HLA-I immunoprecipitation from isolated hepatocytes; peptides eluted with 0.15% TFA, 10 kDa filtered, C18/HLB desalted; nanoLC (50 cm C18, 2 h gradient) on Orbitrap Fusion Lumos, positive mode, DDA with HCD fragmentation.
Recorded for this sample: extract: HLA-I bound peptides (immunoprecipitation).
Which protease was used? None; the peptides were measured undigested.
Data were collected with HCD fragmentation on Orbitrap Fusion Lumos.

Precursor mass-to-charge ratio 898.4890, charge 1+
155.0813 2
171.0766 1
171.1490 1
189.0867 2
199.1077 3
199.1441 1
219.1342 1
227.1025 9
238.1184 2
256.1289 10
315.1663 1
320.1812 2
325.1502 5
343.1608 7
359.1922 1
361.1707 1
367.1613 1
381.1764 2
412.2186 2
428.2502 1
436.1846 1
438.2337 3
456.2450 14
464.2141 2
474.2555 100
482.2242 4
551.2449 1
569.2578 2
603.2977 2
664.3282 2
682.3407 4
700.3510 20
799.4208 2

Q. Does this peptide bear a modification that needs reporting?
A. No reportable modification.

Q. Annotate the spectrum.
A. 219.1342 y2+, 320.1812 y3+, 474.2555 y5+, 603.2977 y6+, 700.3510 y7+, 799.4208 y8+, 199.1441 b2+, 359.1922 y4-H2O+, 456.2450 y5-H2O+, 682.3407 y7-H2O+, 171.1490 a2+, 155.0813 int PG, 171.0766 int TS-H2O, 189.0867 int TS, 199.1077 int PE-CO, 227.1025 int PE, 238.1184 int PGT-H2O, 256.1289 int PGT, 343.1608 int PGTS, 381.1764 int PEPG, 482.2242 int PEPGT, 569.2578 int PEPGTS

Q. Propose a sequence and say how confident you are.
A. VVPEPGTSL
P(correct): 0.99

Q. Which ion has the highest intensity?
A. m/z 474.2555: y5+, the last 5 residues (PGTSL), charge 1+.

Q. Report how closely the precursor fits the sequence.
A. Theoretical m/z 898.4880; mass error +1.1 ppm.

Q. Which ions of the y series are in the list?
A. y2, y3, y5, y6, y7 and y8.

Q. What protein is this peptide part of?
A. Dihydropyrimidinase-related protein 2 (DPYSL2, Q16555), residues 108 to 116.